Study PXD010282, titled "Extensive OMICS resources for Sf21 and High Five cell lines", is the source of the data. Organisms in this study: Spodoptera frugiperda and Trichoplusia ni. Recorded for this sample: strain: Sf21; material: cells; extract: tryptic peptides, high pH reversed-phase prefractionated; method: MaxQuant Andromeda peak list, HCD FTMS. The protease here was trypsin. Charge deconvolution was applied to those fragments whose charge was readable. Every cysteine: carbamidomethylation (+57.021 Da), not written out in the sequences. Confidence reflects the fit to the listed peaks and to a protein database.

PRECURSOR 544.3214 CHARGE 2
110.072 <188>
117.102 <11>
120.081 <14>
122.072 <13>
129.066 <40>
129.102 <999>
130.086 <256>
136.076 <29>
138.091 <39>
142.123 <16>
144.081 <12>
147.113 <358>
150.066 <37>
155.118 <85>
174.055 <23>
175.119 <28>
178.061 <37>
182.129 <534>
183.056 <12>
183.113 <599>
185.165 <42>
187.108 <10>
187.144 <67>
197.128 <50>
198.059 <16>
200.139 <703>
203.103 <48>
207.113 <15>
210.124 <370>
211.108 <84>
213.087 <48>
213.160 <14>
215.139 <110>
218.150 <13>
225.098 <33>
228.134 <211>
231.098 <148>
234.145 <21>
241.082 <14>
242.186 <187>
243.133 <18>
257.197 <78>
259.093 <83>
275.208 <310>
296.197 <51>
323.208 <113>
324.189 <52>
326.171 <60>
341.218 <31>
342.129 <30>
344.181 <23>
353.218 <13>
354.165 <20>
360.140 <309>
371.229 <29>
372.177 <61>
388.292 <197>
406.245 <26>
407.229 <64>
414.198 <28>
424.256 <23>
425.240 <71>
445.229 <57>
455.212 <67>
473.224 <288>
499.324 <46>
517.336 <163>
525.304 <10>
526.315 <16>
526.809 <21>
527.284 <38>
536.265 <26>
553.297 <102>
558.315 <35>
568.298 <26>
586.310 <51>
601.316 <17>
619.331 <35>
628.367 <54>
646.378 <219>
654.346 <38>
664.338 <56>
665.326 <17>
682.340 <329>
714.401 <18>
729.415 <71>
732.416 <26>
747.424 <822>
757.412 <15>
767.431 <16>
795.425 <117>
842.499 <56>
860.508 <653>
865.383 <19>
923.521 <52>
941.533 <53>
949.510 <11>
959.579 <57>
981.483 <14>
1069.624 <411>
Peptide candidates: {"QVITEELKK": 0.99}
Formula: C48H86N12O16
Theoretical neutral mass: 1086.6285 Da
Intensity explained: 73%
Bond coverage: 8 of 8
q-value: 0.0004
Residues whose order the peaks leave open: none
Marked peaks: 129.102 y1-18, 130.086 y1-17, 147.113 y1, 185.165 internal VI-28, 187.144 internal IT-28, 197.128 internal IT-18, 200.139 a2, 203.103 internal TE-28, 210.124 b2-18, 211.108 b2-17, 213.087 internal TE-18, 213.160 internal VI, 215.139 internal IT, 228.134 b2, 231.098 internal TE, 241.082 internal EE-18, 242.186 internal LK, 243.133 internal EL, 257.197 y2-18, 259.093 internal EE, 275.208 y2, 323.208 b3-18, 324.189 b3-17, 326.171 internal ITE-18, 341.218 b3, 342.129 internal TEE-18, 344.181 internal ITE, 353.218 internal ELK-18, 354.165 internal EEL-18, 360.140 internal TEE, 371.229 internal ELK, 372.177 internal EEL, 388.292 y3, 424.256 b4-18, 425.240 b4-17, 473.224 internal ITEE, 499.324 y4-18, 517.336 y4, 553.297 b5-18, 628.367 y5-18, 646.378 y5, 682.340 b6-18, 729.415 y6-18, 747.424 y6, 795.425 b7-18, 842.499 y7-18, 860.508 y7, 923.521 b8-18, 941.533 b8, 959.579 y8